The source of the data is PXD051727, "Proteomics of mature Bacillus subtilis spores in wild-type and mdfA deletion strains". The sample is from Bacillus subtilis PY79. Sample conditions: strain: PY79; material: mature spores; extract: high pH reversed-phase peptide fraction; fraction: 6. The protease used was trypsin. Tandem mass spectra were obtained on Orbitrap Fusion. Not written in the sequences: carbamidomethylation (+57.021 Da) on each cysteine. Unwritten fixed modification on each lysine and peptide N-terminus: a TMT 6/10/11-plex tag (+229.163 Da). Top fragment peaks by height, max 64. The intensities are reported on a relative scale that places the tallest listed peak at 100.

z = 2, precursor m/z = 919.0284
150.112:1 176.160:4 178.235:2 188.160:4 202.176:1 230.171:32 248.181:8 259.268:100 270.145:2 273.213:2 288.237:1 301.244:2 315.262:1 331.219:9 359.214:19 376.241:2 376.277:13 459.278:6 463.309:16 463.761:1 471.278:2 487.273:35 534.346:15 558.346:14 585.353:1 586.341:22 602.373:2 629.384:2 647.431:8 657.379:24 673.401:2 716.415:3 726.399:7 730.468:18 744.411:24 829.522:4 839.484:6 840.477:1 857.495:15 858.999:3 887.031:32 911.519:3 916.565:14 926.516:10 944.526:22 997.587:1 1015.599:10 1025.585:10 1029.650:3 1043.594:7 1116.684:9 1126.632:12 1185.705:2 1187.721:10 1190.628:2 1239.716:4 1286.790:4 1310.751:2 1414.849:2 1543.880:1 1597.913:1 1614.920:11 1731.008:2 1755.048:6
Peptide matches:
#1 EQVASLSVM[Oxidation]IASK, probability 0.99
Modified residues: oxidation on M9
Elemental formula: C74[13C]8H143N17[15N]2O25S
Error: -0.5 ppm
Intensity explained: 72%
Bond coverage: 12 of 12
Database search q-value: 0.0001
Observed mass: 1836.042 Da
Order not fixed by the main ion series: none
Identified fragments:
  376.277 y1
  463.309 y2
  534.346 y3
  647.431 y4
  359.214 b1
  487.273 b2
  586.341 b3
  657.379 b4
  744.411 b5
  857.495 b6
  944.526 b7
  1043.594 b8
  1190.628 b9
  730.468 y5-64
  916.565 y7-64
  1029.650 y8-64
  1116.684 y9-64
  1187.721 y10-64
  1286.790 y11-64
  1414.849 y12-64
  726.399 b5-18
  839.484 b6-18
  926.516 b7-18
  1025.585 b8-18
  1126.632 b9-64
  1239.716 b10-64
  1310.751 b11-64
  331.219 a1
  459.278 a2
  558.346 a3
  629.384 a4
  716.415 a5
  1015.599 a8
  887.031 precursor-64^2+
  230.171 whole tag